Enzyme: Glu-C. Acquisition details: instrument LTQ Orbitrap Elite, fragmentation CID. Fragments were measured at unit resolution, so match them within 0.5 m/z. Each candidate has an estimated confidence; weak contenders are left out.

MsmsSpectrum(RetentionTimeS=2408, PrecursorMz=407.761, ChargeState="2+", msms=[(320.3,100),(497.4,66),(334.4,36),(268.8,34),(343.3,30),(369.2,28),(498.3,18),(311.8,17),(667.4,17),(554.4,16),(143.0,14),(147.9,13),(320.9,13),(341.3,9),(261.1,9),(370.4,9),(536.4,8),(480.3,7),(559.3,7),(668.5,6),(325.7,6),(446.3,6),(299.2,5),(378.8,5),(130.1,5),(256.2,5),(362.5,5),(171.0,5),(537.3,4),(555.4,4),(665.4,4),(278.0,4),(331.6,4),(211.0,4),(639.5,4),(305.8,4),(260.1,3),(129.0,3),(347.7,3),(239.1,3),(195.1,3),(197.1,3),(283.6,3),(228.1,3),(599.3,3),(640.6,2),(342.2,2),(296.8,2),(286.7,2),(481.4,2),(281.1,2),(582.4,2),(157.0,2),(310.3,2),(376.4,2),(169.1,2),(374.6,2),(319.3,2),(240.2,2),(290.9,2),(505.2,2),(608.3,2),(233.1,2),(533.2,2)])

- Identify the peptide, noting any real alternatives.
  RVLKGLE, probability 0.99

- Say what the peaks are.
  130.1 y1-H2O, 147.9 y1, 228.1 a2, 239.1 b2-NH3, 256.2 b2, 261.1 y2, 334.4 b6²⁺, 341.3 a3, 369.2 b3, 370.4 b3+i, 446.3 y4, 480.3 b4-NH3, 481.4 b4-NH3+i, 497.4 b4, 498.3 b4+i, 536.4 b5-H2O, 554.4 b5, 555.4 b5+i, 559.3 y5, 639.5 a6, 667.4 b6, 668.5 b6+i

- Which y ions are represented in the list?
  y1, y2, y4 and y5.

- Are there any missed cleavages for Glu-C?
  None present.

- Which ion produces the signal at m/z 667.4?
  For m/z 667.4, the assignment is b6: the first 6 residues (RVLKGL), charge 1+.

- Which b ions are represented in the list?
  b2, b3, b4, b5 and b6.